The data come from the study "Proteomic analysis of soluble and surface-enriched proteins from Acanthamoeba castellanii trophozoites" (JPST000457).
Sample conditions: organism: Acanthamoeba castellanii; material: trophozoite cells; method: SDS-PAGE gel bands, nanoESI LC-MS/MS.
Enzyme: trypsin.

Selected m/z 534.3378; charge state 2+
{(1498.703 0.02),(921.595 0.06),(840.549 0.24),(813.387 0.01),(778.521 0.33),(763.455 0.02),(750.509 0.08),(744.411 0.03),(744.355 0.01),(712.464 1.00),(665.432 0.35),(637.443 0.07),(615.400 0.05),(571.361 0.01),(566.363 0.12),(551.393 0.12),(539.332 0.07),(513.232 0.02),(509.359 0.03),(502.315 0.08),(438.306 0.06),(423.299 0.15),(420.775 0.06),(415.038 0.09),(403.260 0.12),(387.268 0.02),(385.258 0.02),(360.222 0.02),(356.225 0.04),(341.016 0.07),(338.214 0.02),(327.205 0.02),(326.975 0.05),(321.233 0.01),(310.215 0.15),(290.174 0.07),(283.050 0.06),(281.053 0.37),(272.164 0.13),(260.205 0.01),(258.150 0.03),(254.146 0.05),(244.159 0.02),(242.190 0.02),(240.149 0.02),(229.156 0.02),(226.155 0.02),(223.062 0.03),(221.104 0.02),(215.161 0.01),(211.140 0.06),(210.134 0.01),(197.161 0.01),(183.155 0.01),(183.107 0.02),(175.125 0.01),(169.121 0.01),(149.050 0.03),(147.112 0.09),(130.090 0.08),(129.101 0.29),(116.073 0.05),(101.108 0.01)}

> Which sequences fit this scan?
1) GGIKPLVLE(+14.02)K	probable

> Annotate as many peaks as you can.
  101.108 Imm-K
  129.101 y1-H2O
  130.090 y1-NH3
  147.112 y1
  211.140 internal PL
  226.155 internal KP
  242.190 internal IK
  272.164 y2-H2O
  290.174 y2
  310.215 internal PLV
  338.214 b4-H2O
  356.225 b4
  385.258 y3-H2O
  403.260 y3
  420.775 y7^2+
  423.299 internal PLVL
  438.306 internal KPLV
  502.315 y4
  566.363 b6
  615.400 y5
  637.443 a7
  665.432 b7
  712.464 y6
  750.509 a8
  778.521 b8
  840.549 y7
  921.595 b9

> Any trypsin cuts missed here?
Zero missed sites.